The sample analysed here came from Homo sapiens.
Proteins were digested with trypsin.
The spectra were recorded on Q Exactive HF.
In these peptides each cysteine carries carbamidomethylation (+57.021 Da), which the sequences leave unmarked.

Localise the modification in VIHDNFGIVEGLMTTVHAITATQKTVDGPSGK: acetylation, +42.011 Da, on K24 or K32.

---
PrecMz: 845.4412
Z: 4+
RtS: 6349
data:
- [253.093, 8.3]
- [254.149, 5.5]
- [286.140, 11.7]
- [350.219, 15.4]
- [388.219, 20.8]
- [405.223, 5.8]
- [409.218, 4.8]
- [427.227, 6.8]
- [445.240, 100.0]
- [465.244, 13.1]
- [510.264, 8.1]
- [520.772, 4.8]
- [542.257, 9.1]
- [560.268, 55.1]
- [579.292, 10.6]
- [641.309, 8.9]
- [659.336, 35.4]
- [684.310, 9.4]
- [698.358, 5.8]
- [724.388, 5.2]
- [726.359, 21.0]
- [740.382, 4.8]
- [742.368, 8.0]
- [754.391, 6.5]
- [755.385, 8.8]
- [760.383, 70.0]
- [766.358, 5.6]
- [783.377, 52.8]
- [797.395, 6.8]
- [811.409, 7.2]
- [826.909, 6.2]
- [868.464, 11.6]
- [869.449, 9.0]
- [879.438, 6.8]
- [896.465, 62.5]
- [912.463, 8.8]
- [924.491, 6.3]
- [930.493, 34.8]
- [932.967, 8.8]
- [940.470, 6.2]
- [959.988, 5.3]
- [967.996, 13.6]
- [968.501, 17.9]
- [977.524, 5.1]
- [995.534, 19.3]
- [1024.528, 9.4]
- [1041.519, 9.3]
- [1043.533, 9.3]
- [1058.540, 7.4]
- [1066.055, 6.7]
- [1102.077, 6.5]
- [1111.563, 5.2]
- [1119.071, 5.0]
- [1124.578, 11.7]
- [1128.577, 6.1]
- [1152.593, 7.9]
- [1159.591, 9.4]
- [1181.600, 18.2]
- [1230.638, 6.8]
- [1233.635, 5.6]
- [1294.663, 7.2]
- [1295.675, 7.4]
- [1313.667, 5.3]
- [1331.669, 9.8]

Modification at K24 explains y(5) at 445.240, y(6) at 560.268 and y(8) at 760.383; modification at K32 does not. With the modification at K24, the peptide reads VIHDNFGIVEGLMTTVHAITATQK[+42.0106]TVDGPSGK.

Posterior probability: 99%
Identified fragments:
y(5)	445.240
y(8)	760.383
b(8)	896.465
y(6)	560.268
b(7)	783.377
y(7)	659.336
y(9)	930.493
b(6)	726.359
y(4)	388.219
b(9)	995.534
b(11)	1181.600
y(19)-H2O++	968.501
b(3)	350.219
b(18)++	967.996
b(4)	465.244
int(VEG)	286.140
b(10)	1124.578
a(8)	868.464
b(5)	579.292
y(13)	1331.669
y(11)	1159.591
b(19)++	1024.528
y(10)-NH3	1041.519
y(6)-H2O	542.257
b(14)-NH3++	755.385
y(9)-H2O	912.463
int(HD)	253.093
y(8)-H2O	742.368
b(22)-NH3++	1152.593
y(10)	1058.540
b(12) iso1	1295.675
b(12)	1294.663
y(5)-H2O	427.227
y(12)	1230.638
b(8)-NH3	879.438
b(20)-H2O++	1066.055
b(21)-NH3++	1102.077
a(6)	698.358
y(24)-NH3++	1233.635
b(7)-NH3	766.358
y(13)-H2O	1313.667
y(19)++	977.524
y(22)-H2O++	1119.071
y(10)-H2O++	520.772
int(TVHA)	409.218